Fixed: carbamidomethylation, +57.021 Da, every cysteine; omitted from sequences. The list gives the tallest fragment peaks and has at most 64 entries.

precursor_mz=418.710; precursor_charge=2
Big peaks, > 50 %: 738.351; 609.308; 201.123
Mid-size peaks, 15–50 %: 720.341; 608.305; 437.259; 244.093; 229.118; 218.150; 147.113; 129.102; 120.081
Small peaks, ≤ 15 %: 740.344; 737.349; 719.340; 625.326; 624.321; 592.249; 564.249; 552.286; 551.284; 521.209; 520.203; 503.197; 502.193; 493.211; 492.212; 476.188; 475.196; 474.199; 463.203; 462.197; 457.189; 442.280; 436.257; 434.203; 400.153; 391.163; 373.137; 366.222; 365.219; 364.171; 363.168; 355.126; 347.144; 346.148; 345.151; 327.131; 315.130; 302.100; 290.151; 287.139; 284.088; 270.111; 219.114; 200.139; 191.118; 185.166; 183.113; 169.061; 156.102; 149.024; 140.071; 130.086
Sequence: VEGDAFAK - 0.99
Mods: none
Formula: C37H57N9O13
Monoisotopic mass: 835.4076 Da
Matched intensity: 47%
Protein match: glucan 1,4-alpha-glucosidase (AO090003000321, Q2ULP9)
Measured neutral mass: 835.405 Da
Order taken from the database: none
Interpreted peaks:
120.081  imm. F
129.102  y1-18
130.086  y1-17
147.113  y1
200.139  y2-18
201.123  a2
218.150  y2
229.118  b2
244.093  internal-GDA
284.088  internal-EGD-18
290.151  internal-AFA
302.100  internal-EGD
365.219  y3
373.137  internal-EGDA
391.163  internal-GDAF
436.257  y4
551.284  y5
608.305  y6
719.340  y7-18
737.349  y7

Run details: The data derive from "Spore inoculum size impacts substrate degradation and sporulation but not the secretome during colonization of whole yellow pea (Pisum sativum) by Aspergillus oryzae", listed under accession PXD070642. Organisms in this study: Lathyrus oleraceus and Aspergillus oryzae RIB40. Aqueous extracts of colonized peas; SDC lysis, TCEP/CAA reduction-alkylation, Lys-C/trypsin digestion, C18 cleanup; nanoLC C18 85 min gradient, Orbitrap Exploris 480 DDA HCD, technical triplicates. Recorded for this sample: material: aqueous extract of colonized pea; time: 7 days; medium: whole yellow pea (solid-state fermentation). For digestion, trypsin was used. Acquired on Orbitrap Exploris 480.